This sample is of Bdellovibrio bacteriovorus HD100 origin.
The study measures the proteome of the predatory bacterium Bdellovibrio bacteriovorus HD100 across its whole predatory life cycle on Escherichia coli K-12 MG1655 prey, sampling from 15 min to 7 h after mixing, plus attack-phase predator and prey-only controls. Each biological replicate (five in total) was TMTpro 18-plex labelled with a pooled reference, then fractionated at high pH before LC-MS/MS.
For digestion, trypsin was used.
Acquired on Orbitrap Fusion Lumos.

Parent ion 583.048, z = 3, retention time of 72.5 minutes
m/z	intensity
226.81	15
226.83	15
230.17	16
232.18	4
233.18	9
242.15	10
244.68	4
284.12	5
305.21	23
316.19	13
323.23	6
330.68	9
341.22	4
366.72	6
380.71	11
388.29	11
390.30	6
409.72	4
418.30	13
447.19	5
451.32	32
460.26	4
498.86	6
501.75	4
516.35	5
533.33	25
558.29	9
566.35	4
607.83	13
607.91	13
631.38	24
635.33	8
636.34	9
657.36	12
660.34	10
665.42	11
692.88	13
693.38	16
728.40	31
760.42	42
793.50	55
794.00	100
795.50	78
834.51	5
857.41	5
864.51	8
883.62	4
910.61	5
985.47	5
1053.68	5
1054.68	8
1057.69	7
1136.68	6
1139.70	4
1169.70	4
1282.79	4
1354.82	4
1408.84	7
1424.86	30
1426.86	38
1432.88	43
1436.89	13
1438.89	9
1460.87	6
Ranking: {"(+304.21)-LDFALK(+304.21)K(+304.21)": "85%", "(+304.21)-IDFALK(+304.21)K(+304.21)": "5%"}
Monoisotopic mass: 1746.1225 Da; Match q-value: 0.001; Protein: Sugar fermentation stimulation protein homolog (sfsA, P61662); Protein positions: 127-133; Neutral mass: 1746.122 Da; Stretches of unproven order: F3-A4
Peak labels for the leading candidate: 305.21 = intact tag | 390.30 = a1 | 418.30 = b1 | 451.32 = y1 | 498.86 = y3++ | 533.33 = b2 | 607.91 = y5++ | 665.42 = y6++ | 864.51 = b5 | 883.62 = y2